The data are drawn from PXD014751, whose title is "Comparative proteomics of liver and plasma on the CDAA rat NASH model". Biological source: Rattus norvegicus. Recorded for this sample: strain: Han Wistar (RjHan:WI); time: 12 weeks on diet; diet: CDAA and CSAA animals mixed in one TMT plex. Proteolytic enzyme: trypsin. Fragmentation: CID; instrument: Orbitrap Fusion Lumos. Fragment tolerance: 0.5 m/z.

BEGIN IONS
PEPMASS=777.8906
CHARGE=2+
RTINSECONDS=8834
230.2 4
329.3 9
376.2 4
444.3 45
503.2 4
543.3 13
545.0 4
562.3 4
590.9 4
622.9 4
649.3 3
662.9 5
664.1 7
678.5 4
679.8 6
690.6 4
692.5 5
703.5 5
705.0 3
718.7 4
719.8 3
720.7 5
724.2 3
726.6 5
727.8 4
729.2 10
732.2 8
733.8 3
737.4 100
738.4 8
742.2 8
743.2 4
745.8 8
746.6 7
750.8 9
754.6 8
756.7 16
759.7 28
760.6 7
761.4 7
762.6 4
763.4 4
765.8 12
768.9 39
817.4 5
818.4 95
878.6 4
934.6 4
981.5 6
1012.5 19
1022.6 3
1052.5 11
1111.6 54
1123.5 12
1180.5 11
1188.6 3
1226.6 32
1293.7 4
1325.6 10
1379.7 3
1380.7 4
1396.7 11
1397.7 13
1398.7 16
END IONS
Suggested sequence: (+229.16)-VDVC(+57.02)DYAAGLSR, almost certain, 99%
Modifications: a TMT 6/10/11-plex tag on the N-terminus and carbamidomethylation on C4 | Elemental formula: C63[13C]4H108N17[15N]O22S | Precursor mass error: -2.9 ppm | Share of listed intensity explained: 61% | Bonds covered: 11 of 11 | Protein's organism: Rattus norvegicus | Precursor neutral mass: 1553.767 Da | Specificity: one end was not made by the enzyme
Ions assigned: {"b1": 329.3, "b2": 444.3, "y5": 503.2, "b3": 543.3, "b4": 703.5, "y7": 737.4, "y7 13C": 738.4, "parent-H2O²⁺": 768.9, "b5": 818.4, "b6": 981.5, "y9": 1012.5, "b7": 1052.5, "y10": 1111.6, "b8": 1123.5, "b9": 1180.5, "y11": 1226.6, "b10": 1293.7, "b11": 1380.7}